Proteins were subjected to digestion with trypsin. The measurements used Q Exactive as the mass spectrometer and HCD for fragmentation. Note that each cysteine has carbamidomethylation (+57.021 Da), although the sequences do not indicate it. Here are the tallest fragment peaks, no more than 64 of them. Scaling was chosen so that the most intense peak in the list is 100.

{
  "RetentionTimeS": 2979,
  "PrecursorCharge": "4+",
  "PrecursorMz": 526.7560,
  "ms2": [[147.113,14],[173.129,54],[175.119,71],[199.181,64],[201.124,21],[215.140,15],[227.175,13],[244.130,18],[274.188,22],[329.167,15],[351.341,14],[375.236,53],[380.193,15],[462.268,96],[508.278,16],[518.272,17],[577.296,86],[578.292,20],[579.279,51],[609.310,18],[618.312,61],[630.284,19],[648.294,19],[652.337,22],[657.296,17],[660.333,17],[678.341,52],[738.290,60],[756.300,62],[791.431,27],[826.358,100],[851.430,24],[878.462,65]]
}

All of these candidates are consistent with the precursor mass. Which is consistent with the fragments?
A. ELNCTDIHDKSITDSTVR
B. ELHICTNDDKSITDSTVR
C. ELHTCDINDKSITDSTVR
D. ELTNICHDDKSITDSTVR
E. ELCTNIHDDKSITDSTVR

Best fit: C
Matches (b and y ions) = 9 for A, 10 for B, 12 for C, 9 for D and 10 for E.

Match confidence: 99%
Assignments:
173.129,internal SI-CO
175.119,y1
201.124,internal SI
215.140,a2
244.130,internal DK
274.188,y2
375.236,y3
380.193,b3
462.268,y4
577.296,y5
609.310,y11-H2O 2+
618.312,y11 2+
648.294,b11-H2O 2+
657.296,b11 2+
660.333,y6-H2O
678.341,y6
738.290,b6-H2O
756.300,b6
791.431,y7
878.462,y8